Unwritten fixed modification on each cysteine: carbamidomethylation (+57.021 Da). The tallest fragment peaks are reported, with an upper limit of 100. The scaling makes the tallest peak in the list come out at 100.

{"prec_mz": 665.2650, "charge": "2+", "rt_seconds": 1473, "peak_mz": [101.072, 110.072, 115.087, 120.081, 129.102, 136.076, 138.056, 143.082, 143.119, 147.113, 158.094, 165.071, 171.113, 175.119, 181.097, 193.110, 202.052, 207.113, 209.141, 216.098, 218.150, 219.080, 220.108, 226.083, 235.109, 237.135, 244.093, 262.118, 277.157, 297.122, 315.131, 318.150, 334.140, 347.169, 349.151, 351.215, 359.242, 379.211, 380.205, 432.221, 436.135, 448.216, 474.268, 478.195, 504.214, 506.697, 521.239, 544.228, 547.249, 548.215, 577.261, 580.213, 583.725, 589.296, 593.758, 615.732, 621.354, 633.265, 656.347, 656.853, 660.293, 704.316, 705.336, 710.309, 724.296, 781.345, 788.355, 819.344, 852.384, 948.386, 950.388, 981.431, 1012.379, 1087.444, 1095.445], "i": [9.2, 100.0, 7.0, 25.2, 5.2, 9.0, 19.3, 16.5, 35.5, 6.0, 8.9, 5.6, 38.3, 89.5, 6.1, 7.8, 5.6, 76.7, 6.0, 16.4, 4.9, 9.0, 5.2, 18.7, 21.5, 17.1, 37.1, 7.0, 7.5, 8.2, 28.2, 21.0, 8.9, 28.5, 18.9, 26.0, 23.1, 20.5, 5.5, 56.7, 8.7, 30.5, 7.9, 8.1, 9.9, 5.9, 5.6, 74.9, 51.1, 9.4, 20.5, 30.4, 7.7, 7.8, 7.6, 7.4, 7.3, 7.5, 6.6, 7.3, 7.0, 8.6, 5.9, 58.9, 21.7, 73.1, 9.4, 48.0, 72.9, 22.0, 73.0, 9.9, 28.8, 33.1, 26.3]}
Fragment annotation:
175.12: y1 +R
347.17: y3 +GD
448.22: y4 +T
577.26: y5 +E
724.30: y6 +M[Oxidation]
1012.38: y8 +CQ
506.70: y8 2+
580.21: y9 2+ +M[Oxidation]
615.73: y10 2+ +A
171.11: b2 +VA
318.15: b3 +M[Oxidation]
158.09: y1-NH3
660.29: y6-CH4SO
788.36: y7-CH4SO
948.39: y8-CH4SO
548.22: y9-CH4SO 2+
143.12: a2
633.27: p-CH4SO 2+
436.14: internal M[Oxidation]CQ
101.07: imm. Q
Candidates:
1) VAM[Oxidation]CQM[Oxidation]ETGDR 0.99
Elemental formula: C49H84N16O21S3
Calculated mass: 1328.5159 Da
Precursor error: -0.3 ppm
Cleavages seen: 8 of 10
Protein: Murein endopeptidase, Metallo peptidase, MEROPS family M74 (Pden_2659, A1B5F2)
Position in protein: 193-203
Residues whose order the peaks leave open: C4-Q5, G9-D10

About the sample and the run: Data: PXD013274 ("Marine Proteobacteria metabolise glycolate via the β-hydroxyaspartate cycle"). Source species: Paracoccus denitrificans PD1222. Recorded for this sample: strain: PD1222; material: cells; time: mid-exponential phase; extract: SDS lysate, tryptic peptides (SP3). Proteolysis was carried out with trypsin. Instrument for these spectra: Q Exactive.